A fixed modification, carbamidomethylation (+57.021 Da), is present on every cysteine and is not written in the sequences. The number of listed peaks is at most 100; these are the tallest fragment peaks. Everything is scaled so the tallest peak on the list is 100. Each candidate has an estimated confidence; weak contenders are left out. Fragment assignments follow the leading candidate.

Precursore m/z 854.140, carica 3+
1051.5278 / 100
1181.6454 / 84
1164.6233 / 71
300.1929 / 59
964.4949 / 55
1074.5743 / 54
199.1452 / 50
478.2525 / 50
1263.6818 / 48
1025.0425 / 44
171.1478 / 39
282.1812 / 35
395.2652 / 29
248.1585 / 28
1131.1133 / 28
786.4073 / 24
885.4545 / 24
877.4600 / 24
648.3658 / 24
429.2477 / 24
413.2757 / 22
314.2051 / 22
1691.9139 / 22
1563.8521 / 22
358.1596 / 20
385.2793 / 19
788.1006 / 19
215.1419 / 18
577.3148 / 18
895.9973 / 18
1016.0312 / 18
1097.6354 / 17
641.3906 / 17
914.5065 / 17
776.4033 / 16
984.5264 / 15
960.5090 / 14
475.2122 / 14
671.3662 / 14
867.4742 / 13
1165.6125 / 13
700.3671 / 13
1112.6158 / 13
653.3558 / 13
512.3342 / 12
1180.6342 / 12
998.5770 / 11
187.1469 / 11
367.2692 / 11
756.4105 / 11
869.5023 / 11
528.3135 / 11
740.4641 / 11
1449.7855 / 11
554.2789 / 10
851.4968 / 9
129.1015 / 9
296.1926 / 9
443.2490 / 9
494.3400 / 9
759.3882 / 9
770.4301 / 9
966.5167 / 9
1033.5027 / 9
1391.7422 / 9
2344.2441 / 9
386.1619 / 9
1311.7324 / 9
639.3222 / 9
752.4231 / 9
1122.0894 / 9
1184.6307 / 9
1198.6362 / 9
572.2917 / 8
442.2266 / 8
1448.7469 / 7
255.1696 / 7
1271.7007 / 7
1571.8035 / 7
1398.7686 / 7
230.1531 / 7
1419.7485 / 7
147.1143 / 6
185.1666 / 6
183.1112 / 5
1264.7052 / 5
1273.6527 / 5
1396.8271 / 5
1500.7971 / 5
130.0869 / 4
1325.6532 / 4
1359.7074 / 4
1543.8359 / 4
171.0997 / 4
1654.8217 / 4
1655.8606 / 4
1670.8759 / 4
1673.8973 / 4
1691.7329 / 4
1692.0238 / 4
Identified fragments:
147.11: y1 +K
248.16: y2 +T
478.25: y4 +TE
577.31: y5 +V
648.37: y6 +A
776.40: y7 +Q
877.46: y8 +T
964.49: y9 +S
1051.53: y10 +S
1164.62: y11 +I
1263.68: y12 +V
1563.85: y15 +DGK
1691.91: y16 +K
896.00: y17++ +V
960.51: y18++ +E
1025.04: y19++ +E
1074.57: y20++ +V
1131.11: y21++ +I
1181.65: y22++ +T
788.10: y22+++
199.15: b2 +VV
300.19: b3 +T
413.28: b4 +I
512.33: b5 +V
641.39: b6 +E
770.43: b7 +E
869.50: b8 +V
1112.62: b10 +KD
1396.83: b13 +GKV
129.10: y1-H2O
130.09: y1-NH3
230.15: y2-H2O
759.39: y7-NH3
1033.50: y10-H2O
1673.90: y16-H2O
1016.03: y19-H2O++
1122.09: y21-H2O++
2344.24: y22-H2O
282.18: b3-H2O
395.27: b4-H2O
494.34: b5-H2O
752.42: b7-H2O
851.50: b8-H2O
1198.64: b23-H2O++
171.15: a2
385.28: a4
314.21: int(VTI)
358.16: int(VEE)
429.25: int(KDGK)
443.25: int(TIVE)
Candidate peptides:
1. VVTIVEEVKDGKVISSTQAVTETK: secure
Mods: none; Monoisotopic mass: 2559.4007 Da; Matched intensity: 73%; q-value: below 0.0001; Order not fixed by the main ion series: G11-K12, T21-E22

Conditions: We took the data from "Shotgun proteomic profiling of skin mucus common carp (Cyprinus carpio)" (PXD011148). Sample: Cyprinus carpio. Proteolytic enzyme: trypsin. Instrument for these spectra: TripleTOF 5600.